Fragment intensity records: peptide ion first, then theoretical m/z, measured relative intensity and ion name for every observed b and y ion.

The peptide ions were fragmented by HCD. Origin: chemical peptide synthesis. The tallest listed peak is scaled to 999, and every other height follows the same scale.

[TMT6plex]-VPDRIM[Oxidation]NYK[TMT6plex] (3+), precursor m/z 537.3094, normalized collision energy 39
270.173 20 y2++
329.239 999 b1+
349.213 270 b4++
376.276 470 y1+
405.755 10 b5++
479.273 10 b6++
535.305 140 y6++
539.339 340 y2+
541.318 460 b3+
592.818 20 y7++
641.345 230 y8++
653.382 300 y3+
697.419 90 b4+
800.417 20 y4+
913.501 10 y5+

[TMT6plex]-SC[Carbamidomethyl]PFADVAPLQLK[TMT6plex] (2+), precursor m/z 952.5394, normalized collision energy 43
317.202 490 b1+
376.276 589 y1+
477.233 629 b2+
489.360 330 y2+
574.286 60 b3+
617.418 230 y3+
721.354 210 b4+
730.502 60 y4+
792.391 130 b5+
827.555 480 y5+
898.592 150 y6+
907.418 999 b6+
997.661 40 y7+
1006.487 200 b7+
1077.524 180 b8+
1112.688 30 y8+
1287.661 10 b10+
1427.846 20 y11+

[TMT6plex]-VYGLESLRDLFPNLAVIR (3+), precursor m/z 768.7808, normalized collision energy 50
175.119 999 y1+
288.203 160 y2+
329.239 629 b1+
387.271 80 y3+
458.309 120 y4+
492.302 330 b2+
549.323 709 b3+
571.393 90 y5+
574.337 40 b8++
631.851 420 b9++
662.407 430 b4+
685.436 90 y6+
688.393 140 b10++
761.927 150 b11++
782.488 320 y7+
791.450 420 b5+
810.453 20 b12++
867.475 100 b13++
878.482 210 b6+
929.557 100 y8+
988.552 20 y17++
991.566 40 b7+
1042.641 170 y9+
1157.668 90 y10+
1262.694 20 b9+
1733.942 20 b13+

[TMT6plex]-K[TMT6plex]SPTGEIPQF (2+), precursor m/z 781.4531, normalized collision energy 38
166.086 30 y1+
294.145 100 y2+
391.198 290 y3+
465.295 120 b5++
504.282 10 y4+
529.816 999 b6++
586.358 210 b7++
587.428 220 b1+
634.884 40 b8++
674.460 150 b2+
698.914 20 b9++
872.561 30 b4+
929.582 70 b5+
1058.625 519 b6+
1171.709 90 b7+

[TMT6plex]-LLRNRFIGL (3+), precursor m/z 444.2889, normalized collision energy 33
132.102 810 y1+
189.123 999 y2+
302.207 81 y3+
306.723 378 b3++
343.254 648 b1+
363.745 108 b4++
441.795 189 b5++
456.338 108 b2+
494.806 216 y8++
515.330 81 b6++
600.382 81 b8++
719.420 270 y6+

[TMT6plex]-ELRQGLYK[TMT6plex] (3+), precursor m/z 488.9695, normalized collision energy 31
270.173 89 y2++
314.703 410 b3++
359.213 339 b1+
376.276 660 y1+
378.732 107 b4++
407.243 54 b5++
419.255 18 y5++
463.785 89 b6++
472.297 125 b2+
497.306 18 y6++
539.339 999 y2+
545.316 125 b7++
553.848 678 y7++
628.398 71 b3+
652.423 143 y3+
709.445 268 y4+
837.503 178 y5+
926.562 36 b6+
1089.625 18 b7+

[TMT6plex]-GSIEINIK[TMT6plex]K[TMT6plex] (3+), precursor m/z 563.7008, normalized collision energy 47
287.192 270 b1+
367.270 60 y2++
374.224 649 b2+
376.276 639 y1+
423.812 60 y3++
480.834 90 y4++
487.308 410 b3+
537.376 90 y5++
601.897 40 y6++
616.350 999 b4+
657.413 30 b8++
701.955 30 y8++
729.434 280 b5+
733.534 130 y2+
843.477 480 b6+
846.618 30 y3+
956.561 110 b7+
960.661 80 y4+
1073.745 40 y5+
1202.787 30 y6+

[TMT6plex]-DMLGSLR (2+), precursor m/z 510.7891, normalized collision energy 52
175.119 789 y1+
288.203 80 y2+
345.197 999 b1+
375.235 30 y3+
432.257 70 y4+
476.238 639 b2+
545.341 50 y5+
589.322 230 b3+
646.343 270 b4+
676.381 100 y6+
733.375 40 b5+